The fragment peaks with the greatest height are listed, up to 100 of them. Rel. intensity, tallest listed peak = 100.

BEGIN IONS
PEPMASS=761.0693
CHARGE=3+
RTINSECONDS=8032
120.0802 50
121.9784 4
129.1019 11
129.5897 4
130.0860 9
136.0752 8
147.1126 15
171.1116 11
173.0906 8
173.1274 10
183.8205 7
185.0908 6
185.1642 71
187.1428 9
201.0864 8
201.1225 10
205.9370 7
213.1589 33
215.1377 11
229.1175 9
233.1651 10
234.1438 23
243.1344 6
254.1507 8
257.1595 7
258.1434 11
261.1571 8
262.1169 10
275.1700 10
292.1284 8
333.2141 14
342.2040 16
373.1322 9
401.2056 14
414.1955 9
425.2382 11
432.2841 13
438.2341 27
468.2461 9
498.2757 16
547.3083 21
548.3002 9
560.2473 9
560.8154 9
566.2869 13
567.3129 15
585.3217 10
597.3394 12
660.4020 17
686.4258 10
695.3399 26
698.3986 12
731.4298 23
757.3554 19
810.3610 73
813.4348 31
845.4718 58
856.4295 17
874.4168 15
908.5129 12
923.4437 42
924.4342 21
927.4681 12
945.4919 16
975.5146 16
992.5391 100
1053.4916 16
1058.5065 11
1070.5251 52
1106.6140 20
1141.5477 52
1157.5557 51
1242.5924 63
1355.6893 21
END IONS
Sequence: VIEAATLDLLTAFLDEQYQK
Estimated probability: 0.99
Next best: none in contention
Mods: none
Molecular formula: C104H165N23O34
Monoisotopic mass: 2280.1889 Da
Mass error: -1.3 ppm
Explained intensity: 56%
Backbone bonds with an ion: 16 of 19
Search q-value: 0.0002
Protein: Type VII secretion system protein EssB (essB, Q99WU0)
Explained peaks: 120.0802 = F immonium, 129.1019 = y1-H2O, 130.0860 = y1-NH3, 136.0752 = Y immonium, 147.1126 = y1, 173.0906 = int. AT, 185.1642 = a2, 187.1428 = int. TL-CO, 201.0864 = int. EA, 201.1225 = int. LD-CO, 213.1589 = b2, 215.1377 = int. TL, 229.1175 = int. LD, 233.1651 = int. FL-CO, 243.1344 = int. IE, 257.1595 = y2-H2O, 258.1434 = y2-NH3, 261.1571 = int. FL, 275.1700 = y2, 292.1284 = int. QY, 342.2040 = b3, 373.1322 = int. DEQ, 438.2341 = y3, 566.2869 = y4, 567.3129 = b6-H2O, 585.3217 = b6, 695.3399 = y5, 698.3986 = b7, 810.3610 = y6, 813.4348 = b8, 908.5129 = b9-H2O, 923.4437 = y7, 1053.4916 = y8-NH3, 1070.5251 = y8, 1141.5477 = y9, 1242.5924 = y10, 1355.6893 = y11

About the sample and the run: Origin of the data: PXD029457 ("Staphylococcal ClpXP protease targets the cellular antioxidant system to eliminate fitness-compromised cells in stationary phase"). Origin (species): Staphylococcus aureus. The protease here was trypsin. Source instrument: Orbitrap Fusion Lumos.